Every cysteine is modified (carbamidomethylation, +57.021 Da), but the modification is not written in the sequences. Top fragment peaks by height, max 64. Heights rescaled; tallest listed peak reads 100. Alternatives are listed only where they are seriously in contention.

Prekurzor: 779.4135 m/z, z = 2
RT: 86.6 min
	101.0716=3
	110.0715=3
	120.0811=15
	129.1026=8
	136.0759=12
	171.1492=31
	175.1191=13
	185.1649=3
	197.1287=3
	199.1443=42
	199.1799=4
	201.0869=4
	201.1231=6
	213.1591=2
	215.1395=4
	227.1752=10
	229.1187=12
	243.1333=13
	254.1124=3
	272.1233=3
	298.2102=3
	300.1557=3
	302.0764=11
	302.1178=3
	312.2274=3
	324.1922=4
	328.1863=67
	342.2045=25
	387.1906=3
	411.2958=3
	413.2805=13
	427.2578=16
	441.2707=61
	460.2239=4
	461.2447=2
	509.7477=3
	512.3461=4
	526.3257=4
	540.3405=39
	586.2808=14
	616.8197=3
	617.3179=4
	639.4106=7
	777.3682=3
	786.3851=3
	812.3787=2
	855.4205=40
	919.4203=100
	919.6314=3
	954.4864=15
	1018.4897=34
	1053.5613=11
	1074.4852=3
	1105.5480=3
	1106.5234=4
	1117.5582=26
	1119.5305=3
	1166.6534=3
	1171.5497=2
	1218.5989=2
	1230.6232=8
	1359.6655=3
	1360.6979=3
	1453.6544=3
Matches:
- VVEIVVPELEEM[Oxidation]R (99%)
Mods: oxidation on M12
Elemental formula: C68H116N16O23S
Calculated mass: 1556.8120 Da
Intensity explained: 74%
Bond coverage: 6 of 12
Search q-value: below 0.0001
Precursor neutral mass: 1556.812 Da
Ions assigned:
m/z 171.1492: a2
m/z 175.1191: y1
m/z 185.1649: int IV-CO
m/z 197.1287: int VP
m/z 199.1443: b2
m/z 201.1231: int VE-CO
m/z 213.1591: int IV
m/z 215.1395: int EI-CO
m/z 229.1187: int VE
m/z 243.1333: int EI
m/z 312.2274: int IVV
m/z 324.1922: int VEI-H2O
m/z 328.1863: b3
m/z 342.2045: int VEI
m/z 441.2707: b4
m/z 509.7477: y8²⁺
m/z 512.3461: a5
m/z 540.3405: b5
m/z 639.4106: b6
m/z 855.4205: y7-CH4SO
m/z 919.4203: y7
m/z 954.4864: y8-CH4SO
m/z 1018.4897: y8
m/z 1053.5613: y9-CH4SO
m/z 1117.5582: y9

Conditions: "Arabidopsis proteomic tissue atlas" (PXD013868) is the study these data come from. Source organism: Arabidopsis thaliana. Conditions of this sample: strain: Columbia-0; genotype: wild type. The proteins underwent trypsin digestion. Note that the data were acquired on Q Exactive HF with HCD fragmentation.